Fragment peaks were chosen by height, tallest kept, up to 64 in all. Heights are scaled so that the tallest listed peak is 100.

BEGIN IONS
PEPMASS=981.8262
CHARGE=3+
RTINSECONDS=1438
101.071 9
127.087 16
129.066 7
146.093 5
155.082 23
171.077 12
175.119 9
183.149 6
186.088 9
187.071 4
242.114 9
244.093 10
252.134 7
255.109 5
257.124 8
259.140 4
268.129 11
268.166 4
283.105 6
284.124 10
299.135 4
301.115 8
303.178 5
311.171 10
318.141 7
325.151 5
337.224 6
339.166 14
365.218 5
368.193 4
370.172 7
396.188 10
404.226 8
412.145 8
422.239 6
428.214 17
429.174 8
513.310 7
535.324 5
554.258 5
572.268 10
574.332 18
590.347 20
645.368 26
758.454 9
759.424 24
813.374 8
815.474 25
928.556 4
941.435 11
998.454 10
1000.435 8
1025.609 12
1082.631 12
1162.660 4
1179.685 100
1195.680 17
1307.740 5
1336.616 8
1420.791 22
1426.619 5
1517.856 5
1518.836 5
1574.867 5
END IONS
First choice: GDAGQP[+15.9949]GEKGSP[+15.9949]GAQGPP[+15.9949]GAPGPLGIAGITGAR, 0.55
Observed mass: 2942.457 Da
What each peak is: immonium Q = 101.071 | int(GP-CO) = 127.087 | int(AG) = 129.066 | int(GP) = 155.082 | int(P[+15.9949]G) = 171.077 | y_1 = 175.119 | int(GQ) = 186.088 | int(DA) = 187.071 | int(QP[+15.9949]) = 242.114 | b_3 = 244.093 | int(PGP) = 252.134 | int(AGQ) = 257.124 | int(GPP[+15.9949]) = 268.129 | int(GPL) = 268.166 | b_4-H2O = 283.105 | int(GQP[+15.9949]) = 299.135 | b_4 = 301.115 | y_3 = 303.178 | int(GPP[+15.9949]G) = 325.151 | int(PP[+15.9949]GA) = 339.166 | int(PGPL) = 365.218 | int(AGQP[+15.9949]) = 370.172 | int(QGPP[+15.9949]) = 396.188 | y_4 = 404.226 | b_5-NH3 = 412.145 | int(PGPLG) = 422.239 | int(P[+15.9949]GEK) = 428.214 | b_5 = 429.174 | y_11 2+ = 513.310 | int(PGPLGI) = 535.324 | int(P[+15.9949]GEKGS) = 572.268 | y_6 = 574.332 | y_13 2+ = 590.347 | y_7 = 645.368 | y_8 = 758.454 | y_17 2+ = 759.424 | y_9 = 815.474 | y_10 = 928.556 | b_11 = 1000.435 | y_11 = 1025.609 | y_12 = 1082.631 | y_13-NH3 = 1162.660 | y_13 = 1179.685 | y_15 = 1307.740 | y_16 = 1420.791 | b_16 = 1426.619 | y_17 = 1517.856 | y_18 = 1574.867

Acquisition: This sample is of Homo sapiens origin. Conditions of this sample: material: Achilles tendon; extract: fascicle (laser capture). Digestion: trypsin. These spectra were measured on Q Exactive.